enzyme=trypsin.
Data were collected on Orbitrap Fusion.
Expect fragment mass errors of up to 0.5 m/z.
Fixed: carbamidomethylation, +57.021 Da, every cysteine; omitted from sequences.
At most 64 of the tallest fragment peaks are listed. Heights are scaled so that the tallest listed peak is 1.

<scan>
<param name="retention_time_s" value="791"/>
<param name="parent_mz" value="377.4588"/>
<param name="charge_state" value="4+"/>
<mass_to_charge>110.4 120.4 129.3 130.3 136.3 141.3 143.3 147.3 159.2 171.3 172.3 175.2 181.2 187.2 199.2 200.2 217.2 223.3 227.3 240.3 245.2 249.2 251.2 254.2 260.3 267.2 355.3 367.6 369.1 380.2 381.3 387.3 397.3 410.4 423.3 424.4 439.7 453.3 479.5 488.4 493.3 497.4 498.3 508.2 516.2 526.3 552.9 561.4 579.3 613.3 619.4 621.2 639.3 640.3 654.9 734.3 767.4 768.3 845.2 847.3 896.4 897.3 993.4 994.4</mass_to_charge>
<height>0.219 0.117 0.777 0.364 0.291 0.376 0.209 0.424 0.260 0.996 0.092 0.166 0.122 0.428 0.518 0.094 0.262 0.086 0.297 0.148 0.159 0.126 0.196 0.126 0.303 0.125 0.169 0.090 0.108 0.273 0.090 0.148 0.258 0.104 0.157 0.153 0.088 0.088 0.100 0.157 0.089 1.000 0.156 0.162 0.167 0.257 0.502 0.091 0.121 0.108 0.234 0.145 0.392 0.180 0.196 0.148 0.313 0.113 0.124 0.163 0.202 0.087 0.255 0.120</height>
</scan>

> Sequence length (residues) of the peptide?
13 residues long.

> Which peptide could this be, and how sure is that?
VVADEPEKIEHLK
Assignment confidence: 99%
Close rivals: none

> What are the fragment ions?
ion	m/z
y8^2+	497.4
a2	171.3
b2 or y3^2+	199.2
y1	147.3
y5	639.3
y6	767.4
y2	260.3
y3-NH3	380.2
y3	397.3
y4	526.3
y8	993.4
y10^2+	619.4
y7	896.4
y11^2+	654.9
y5 M+1	640.3
y4-H2O	508.2
y5-H2O	621.2
y8 M+1	994.4
y6 M+1	768.3
y3-NH3 M+1	381.3
y7 M+1	897.3